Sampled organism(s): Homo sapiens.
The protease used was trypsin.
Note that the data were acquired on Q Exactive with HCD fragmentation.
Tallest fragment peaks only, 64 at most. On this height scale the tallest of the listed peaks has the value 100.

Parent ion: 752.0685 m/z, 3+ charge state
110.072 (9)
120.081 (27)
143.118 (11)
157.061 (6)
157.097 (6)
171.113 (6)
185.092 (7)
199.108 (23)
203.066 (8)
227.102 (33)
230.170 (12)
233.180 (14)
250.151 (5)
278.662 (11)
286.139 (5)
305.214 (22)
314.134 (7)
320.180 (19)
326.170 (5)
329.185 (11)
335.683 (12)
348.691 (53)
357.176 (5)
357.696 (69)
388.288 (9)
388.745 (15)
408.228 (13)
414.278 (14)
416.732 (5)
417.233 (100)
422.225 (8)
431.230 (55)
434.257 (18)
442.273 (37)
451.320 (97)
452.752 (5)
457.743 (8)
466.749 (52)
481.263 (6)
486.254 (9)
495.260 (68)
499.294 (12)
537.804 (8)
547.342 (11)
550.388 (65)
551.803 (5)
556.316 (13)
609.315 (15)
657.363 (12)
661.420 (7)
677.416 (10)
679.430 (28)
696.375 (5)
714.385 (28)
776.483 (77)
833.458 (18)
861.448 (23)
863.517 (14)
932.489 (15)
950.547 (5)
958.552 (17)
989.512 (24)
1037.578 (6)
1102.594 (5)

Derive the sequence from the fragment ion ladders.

The neutral mass is 2253.184 Da for the 3+ precursor at m/z 752.0685.

y series, read from the C-terminus, starting from water plus a proton (19.018):
y1 451.320: +432.302 = K(+304.21)
y2 550.388: +99.068 = V
y3 679.430: +129.042 = E
y4 776.483: +97.053 = P
y5 863.517: +87.034 = S
y6 950.547: +87.030 = S
y7 1037.578: +87.031 = S
Delta mass, final y ion to intact peptide (MH+): 1216.61 = a stretch that the mass alone does not identify

Reading from the N-terminal end, the b series starts at a proton (1.007):
b1 442.273: +441.266 = H with the terminal +304.21
b2 499.294: +57.021 = G
b3 556.316: +57.022 = G
b4 657.363: +101.047 = T
b5 714.385: +57.022 = G
b6 861.448: +147.063 = F
b7 932.489: +71.041 = A
b8 989.512: +57.023 = G
b9 1102.594: +113.082 = L/I

Given the precursor mass, the b ion at 1102.594 and the y ion at 1037.578 break bonds that are 115.03 apart: D

Match = [TMTpro]-HGGTGFAGIDSSSPEVK[TMTpro], mass (calc.) = 2253.189 Da. Telling L from I takes more than these masses.

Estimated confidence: secure
Explained peaks:
* 110.072 = Imm-H
* 120.081 = Imm-F
* 143.118 = int GI-CO
* 157.097 = int SP-CO
* 171.113 = int GI
* 185.092 = int SP
* 199.108 = int PE-CO
* 203.066 = int DS
* 227.102 = int PE
* 250.151 = b2²⁺
* 278.662 = b3²⁺
* 286.139 = int GID
* 305.214 = intact tag
* 314.134 = int SPE
* 320.180 = b4-H2O²⁺
* 326.170 = int PEV
* 329.185 = b4²⁺
* 348.691 = b5-H2O²⁺
* 357.176 = int AGID
* 357.696 = b5²⁺
* 388.745 = y4²⁺
* 414.278 = a1
* 422.225 = b6-H2O²⁺
* 431.230 = b6²⁺
* 442.273 = b1
* 451.320 = y1
* 457.743 = b7-H2O²⁺
* 466.749 = b7²⁺
* 486.254 = b8-H2O²⁺
* 495.260 = b8²⁺
* 499.294 = b2
* 550.388 = y2
* 551.803 = b9²⁺
* 556.316 = b3
* 609.315 = b10²⁺
* 657.363 = b4
* 661.420 = y3-H2O
* 679.430 = y3
* 696.375 = b5-H2O
* 714.385 = b5
* 776.483 = y4
* 833.458 = a6
* 861.448 = b6
* 863.517 = y5
* 932.489 = b7
* 950.547 = y6
* 989.512 = b8
* 1037.578 = y7
* 1102.594 = b9